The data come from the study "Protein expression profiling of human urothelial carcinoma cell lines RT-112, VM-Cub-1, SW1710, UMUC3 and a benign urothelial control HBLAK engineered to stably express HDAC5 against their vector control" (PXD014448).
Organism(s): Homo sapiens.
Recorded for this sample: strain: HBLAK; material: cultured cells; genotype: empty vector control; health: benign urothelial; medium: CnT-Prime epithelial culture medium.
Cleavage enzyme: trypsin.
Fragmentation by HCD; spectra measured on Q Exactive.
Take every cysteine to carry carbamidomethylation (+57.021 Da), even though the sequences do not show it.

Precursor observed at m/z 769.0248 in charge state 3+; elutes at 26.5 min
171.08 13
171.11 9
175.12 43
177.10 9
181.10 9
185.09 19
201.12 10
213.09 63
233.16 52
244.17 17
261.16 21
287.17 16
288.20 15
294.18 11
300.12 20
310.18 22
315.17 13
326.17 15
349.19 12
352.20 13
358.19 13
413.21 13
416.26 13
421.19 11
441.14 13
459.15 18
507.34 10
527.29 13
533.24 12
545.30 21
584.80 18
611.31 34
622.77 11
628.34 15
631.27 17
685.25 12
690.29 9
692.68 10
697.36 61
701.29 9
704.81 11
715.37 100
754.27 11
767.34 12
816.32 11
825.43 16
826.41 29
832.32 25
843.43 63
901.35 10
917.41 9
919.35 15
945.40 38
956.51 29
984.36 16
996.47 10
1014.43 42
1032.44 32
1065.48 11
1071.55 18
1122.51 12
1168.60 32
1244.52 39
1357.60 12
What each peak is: none made
Best hit: no confident match